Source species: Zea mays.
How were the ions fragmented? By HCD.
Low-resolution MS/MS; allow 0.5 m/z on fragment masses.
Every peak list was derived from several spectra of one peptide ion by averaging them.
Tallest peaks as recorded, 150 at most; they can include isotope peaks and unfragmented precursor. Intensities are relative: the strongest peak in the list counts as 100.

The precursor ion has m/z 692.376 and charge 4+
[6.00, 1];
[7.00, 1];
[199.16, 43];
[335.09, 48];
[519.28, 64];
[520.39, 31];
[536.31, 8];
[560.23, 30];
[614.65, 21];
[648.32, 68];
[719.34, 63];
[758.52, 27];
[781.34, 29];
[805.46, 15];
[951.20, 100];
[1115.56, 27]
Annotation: 199.16 a2, 335.09 y3, 519.28 y5, 536.31 b9(2+), 560.23 y15-18(3+), 614.65 y16-18(3+) or y16-17(3+), 648.32 y6, 719.34 y7, 951.20 b16(2+), 1115.56 b19-18(2+)
What it could be:
#1 LLQHTTTIYLHHTIVEFAEALTSK | 90%
Mods: none; Theoretical neutral mass: 2765.4752 Da; Intensity explained: 82%; Order taken from the database: L1-Y9, L10-E16, A20-L21, T22-K24